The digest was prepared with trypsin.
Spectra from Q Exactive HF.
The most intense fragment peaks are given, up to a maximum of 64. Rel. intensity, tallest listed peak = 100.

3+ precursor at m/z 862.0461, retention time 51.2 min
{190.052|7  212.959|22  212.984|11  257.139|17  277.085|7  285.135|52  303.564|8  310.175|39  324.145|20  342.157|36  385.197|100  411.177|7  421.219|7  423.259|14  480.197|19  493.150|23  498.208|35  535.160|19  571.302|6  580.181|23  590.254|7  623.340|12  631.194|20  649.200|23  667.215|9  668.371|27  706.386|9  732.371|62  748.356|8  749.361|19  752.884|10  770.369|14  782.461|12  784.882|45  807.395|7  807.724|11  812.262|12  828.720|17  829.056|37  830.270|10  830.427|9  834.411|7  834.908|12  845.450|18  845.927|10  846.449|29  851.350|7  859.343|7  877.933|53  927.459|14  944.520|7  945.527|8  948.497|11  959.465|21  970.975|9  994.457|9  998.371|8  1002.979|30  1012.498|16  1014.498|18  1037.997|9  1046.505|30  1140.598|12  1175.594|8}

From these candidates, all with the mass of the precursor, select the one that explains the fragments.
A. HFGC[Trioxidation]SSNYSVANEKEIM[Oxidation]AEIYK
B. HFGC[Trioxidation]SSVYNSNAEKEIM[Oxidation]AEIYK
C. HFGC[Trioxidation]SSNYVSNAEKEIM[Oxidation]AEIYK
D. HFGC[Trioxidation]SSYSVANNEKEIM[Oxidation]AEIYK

The answer is HFGC[Trioxidation]SSYSVANNEKEIM[Oxidation]AEIYK, option D. Matched b and y ion counts: 15 for A, 15 for B, 15 for C and 20 for D.

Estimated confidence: 90%
Peak annotations: [(257.139, "a2"), (285.135, "b2"), (310.175, "y2"), (324.145, "b3-H2O"), (342.157, "b3"), (423.259, "y3"), (493.150, "b4"), (580.181, "b5"), (623.340, "y5"), (649.200, "b6-H2O"), (667.215, "b6"), (749.361, "y12 2+"), (752.884, "y13-CH4SO 2+"), (770.369, "y6"), (784.882, "y13 2+"), (812.262, "b7-H2O"), (830.270, "b7"), (834.411, "y14 2+"), (834.908, "y14 2+ M+1"), (851.350, "b15 2+"), (877.933, "y15 2+"), (948.497, "y8-CH4SO"), (959.465, "y16 2+"), (994.457, "y17-NH3 2+"), (998.371, "b9-H2O"), (1002.979, "y17 2+"), (1012.498, "y8"), (1014.498, "y18-CH4SO 2+"), (1037.997, "y18-NH3 2+"), (1046.505, "y18 2+"), (1140.598, "y9")]